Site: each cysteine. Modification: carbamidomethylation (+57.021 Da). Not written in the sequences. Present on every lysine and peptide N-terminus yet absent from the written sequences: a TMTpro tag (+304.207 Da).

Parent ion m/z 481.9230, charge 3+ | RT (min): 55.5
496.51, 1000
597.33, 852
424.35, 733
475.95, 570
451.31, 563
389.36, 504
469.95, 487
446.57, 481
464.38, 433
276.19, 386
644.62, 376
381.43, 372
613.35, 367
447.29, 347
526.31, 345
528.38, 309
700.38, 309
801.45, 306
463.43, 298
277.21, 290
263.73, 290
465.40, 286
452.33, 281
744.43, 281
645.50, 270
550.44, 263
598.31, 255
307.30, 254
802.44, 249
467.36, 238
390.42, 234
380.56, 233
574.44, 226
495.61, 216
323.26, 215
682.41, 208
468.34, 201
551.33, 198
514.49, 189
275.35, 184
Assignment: YEFSSHITR 99%
Chemical formula: C59[13C]7H99N15[15N]2O19
Precursor mass error: -0.5 ppm
Intensity explained: 40%
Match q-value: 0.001
Source protein: DNA-binding protein Ikaros (IKZF1, Q13422)
Organism: Homo sapiens
Precursor neutral mass: 1442.747 Da
Explained peaks:
496.51, 1000 (?)
597.33, 852 (b2+)
424.35, 733 (y7++)
475.95, 570 (precursor-H2O+++)
451.31, 563 (?)
389.36, 504 (y3+)
469.95, 487 (?)
446.57, 481 (?)
464.38, 433 (?)
276.19, 386 (y2+)
644.62, 376 (?)
381.43, 372 (?)
613.35, 367 (y5+)
447.29, 347 (?)
526.31, 345 (y4+)
528.38, 309 (b6++)
700.38, 309 (y6+)
801.45, 306 (?)
463.43, 298 (?)
277.21, 290 (?)
263.73, 290 (y4++)
465.40, 286 (?)
452.33, 281 (?)
744.43, 281 (b3+)
645.50, 270 (?)
550.44, 263 (?)
598.31, 255 (b2+ isotope)
307.30, 254 (y5++)
802.44, 249 (?)
467.36, 238 (?)
390.42, 234 (?)
380.56, 233 (?)
574.44, 226 (?)
495.61, 216 (?)
323.26, 215 (?)
682.41, 208 (y6-H2O+)
468.34, 201 (?)
551.33, 198 (?)
514.49, 189 (?)
275.35, 184 (?)

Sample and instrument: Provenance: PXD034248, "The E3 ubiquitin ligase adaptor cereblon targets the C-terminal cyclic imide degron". The specimen is from Homo sapiens. The proteins underwent trypsin digestion. How were the ions fragmented? By CID. Low-resolution MS/MS; allow 0.5 m/z on fragment masses.